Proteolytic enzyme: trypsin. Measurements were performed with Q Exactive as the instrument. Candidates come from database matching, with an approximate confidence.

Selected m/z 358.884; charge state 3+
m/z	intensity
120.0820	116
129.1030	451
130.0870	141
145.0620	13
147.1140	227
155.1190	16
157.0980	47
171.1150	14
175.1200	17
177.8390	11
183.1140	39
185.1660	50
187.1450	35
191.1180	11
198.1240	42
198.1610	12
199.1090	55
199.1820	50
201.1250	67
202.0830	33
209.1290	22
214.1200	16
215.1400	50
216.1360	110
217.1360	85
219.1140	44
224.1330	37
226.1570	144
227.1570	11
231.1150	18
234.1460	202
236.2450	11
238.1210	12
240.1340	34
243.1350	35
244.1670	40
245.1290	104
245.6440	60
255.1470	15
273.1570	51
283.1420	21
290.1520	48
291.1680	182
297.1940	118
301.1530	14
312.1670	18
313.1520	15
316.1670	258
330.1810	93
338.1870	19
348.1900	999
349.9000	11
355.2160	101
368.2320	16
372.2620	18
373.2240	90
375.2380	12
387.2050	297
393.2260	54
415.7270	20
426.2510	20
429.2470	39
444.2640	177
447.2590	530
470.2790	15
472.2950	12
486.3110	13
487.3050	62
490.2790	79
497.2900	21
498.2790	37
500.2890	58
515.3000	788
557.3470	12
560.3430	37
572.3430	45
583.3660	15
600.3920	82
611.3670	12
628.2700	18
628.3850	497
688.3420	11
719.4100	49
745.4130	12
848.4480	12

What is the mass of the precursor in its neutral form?
First m/z − 1.00728, then × 3: 1073.630 Da.

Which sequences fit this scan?
1. KPFAAIVGGSK	0.99

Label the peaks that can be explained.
{"y1": 147.1140, "y2": 234.1460, "y3": 291.1680, "y4": 348.1900, "y5": 447.2590, "y5^2": 224.1330, "y6": 560.3430, "b2": 226.1570, "b3": 373.2240, "b4": 444.2640, "b5": 515.3000, "b6": 628.3850, "y1-H2O": 129.1030, "y1-NH3": 130.0870, "y2-H2O": 216.1360, "y3-H2O": 273.1570, "y4-H2O": 330.1810, "y5-H2O": 429.2470, "b2-NH3": 209.1290, "b3-H2O": 355.2160, "b4-H2O": 426.2510, "b4-NH3^2": 214.1200, "b5-H2O": 497.2900, "b5-NH3": 498.2790, "a2": 198.1610, "a5": 487.3050, "a6": 600.3920, "GS internal": 145.0620, "VG internal": 157.0980, "FA-CO internal": 191.1180, "GGS internal": 202.0830, "PF-CO internal": 217.1360, "FA internal": 219.1140, "PF internal": 245.1290, "FAA internal": 290.1520, "VGGS internal": 301.1530, "PFA internal": 316.1670, "PFAA internal": 387.2050, "PFAAI internal": 500.2890, "immonium F": 120.0820}

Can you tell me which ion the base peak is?
The peak at m/z 348.1900 is y4: the last 4 residues (GGSK), charge 1+.

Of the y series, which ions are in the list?
y1, y2, y3, y4, y5 and y6.

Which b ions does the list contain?
b2, b3, b4, b5 and b6.